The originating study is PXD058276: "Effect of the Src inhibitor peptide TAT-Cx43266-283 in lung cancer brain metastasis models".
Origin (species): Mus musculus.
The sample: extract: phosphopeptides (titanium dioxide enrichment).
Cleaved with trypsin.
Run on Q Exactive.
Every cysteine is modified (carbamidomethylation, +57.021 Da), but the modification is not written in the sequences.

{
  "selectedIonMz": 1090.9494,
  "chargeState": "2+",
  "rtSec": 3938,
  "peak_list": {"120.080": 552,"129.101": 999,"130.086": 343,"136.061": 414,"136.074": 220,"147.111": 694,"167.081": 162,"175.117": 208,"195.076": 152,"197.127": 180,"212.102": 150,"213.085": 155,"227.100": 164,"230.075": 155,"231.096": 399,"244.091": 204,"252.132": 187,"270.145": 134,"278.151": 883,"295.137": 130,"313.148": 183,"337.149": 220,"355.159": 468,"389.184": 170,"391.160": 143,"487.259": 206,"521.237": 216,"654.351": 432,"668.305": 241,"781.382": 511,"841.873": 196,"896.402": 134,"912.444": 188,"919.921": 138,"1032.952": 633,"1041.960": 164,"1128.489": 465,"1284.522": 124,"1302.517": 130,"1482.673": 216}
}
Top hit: EDGVMS(ph)PEKTMDIFNEMK [confident, 99%]
Calculated mass: 2179.8877 Da | Error: -1.6 ppm | Species: Mus musculus | Stretches of unproven order: E1-S6, P7-K9, T10-M11, N15-E16
Labelled peaks: F immonium 120.08; y_1-H2O+ 129.10; y_1-NH3+ 130.09; y_1+ 147.11; int PE 227.10; int NE 244.09; y_2+ 278.15; y_3-H2O+ 389.18; int FNE 391.16; y_4+ 521.24; y_5+ 668.31; y_6+ 781.38; y_14-H3PO4++ 841.87; y_7+ 896.40; y_16-H3PO4++ 919.92; parent-H3PO4++ 1041.96; y_9+ 1128.49; b_12-H3PO4+ 1302.52; y_12+ 1482.67